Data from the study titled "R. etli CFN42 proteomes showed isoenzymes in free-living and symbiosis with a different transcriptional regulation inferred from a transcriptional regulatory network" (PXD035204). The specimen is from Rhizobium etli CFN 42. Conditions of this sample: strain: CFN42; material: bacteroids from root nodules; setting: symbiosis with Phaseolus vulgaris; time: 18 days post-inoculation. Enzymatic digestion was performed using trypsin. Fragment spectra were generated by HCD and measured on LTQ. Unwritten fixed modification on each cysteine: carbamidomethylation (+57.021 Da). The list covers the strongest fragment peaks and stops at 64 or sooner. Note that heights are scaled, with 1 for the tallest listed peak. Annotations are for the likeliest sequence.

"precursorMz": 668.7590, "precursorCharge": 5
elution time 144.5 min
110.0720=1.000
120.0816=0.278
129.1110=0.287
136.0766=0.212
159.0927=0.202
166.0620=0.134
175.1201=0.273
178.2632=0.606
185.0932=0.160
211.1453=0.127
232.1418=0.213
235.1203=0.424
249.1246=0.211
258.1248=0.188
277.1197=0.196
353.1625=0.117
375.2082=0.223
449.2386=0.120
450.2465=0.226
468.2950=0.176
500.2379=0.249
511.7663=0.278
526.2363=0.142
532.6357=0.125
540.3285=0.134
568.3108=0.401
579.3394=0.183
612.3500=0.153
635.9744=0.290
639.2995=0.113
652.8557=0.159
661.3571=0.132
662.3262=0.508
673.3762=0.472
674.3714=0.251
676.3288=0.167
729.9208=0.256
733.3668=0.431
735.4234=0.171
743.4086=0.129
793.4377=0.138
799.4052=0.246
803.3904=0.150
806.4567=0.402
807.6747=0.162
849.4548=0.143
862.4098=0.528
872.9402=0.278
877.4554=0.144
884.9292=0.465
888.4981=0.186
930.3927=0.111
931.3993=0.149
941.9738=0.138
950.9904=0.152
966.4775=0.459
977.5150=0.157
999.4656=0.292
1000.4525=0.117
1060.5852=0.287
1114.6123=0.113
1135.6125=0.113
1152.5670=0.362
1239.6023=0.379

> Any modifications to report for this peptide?
No.

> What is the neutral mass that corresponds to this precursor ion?
From (m/z − 1.00728) × 5 we get 3338.759 Da.

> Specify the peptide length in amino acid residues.
29 residues in total.

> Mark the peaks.
110.0720: immonium H, 862.4098: y(7), 662.3262: y(5), 673.3762: b(12)(2+), 733.3668: y(6), 568.3108: b(10)(2+), 999.4656: y(8), 120.0816: immonium F, 872.9402: y(15)(2+), 511.7663: b(9)(2+), 175.1201: y(1), 729.9208: b(13)(2+), 500.2379: y(8)(2+), 799.4052: y(14)(2+), 450.2465: y(3), 375.2082: b(7)(2+), 185.0932: int. PS, 612.3500: b(6), 743.4086: b(20)(3+), 211.1453: int. IP, 532.6357: b(14)(3+), 1135.6125: b(10), 1114.6123: b(20)(2+)

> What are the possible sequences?
RIPSGTHLCIPLLHFSTSPLLHEAPDQFR [confident]

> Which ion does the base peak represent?
Assignment for m/z 110.0720: immonium H, i.e. the immonium ion of histidine.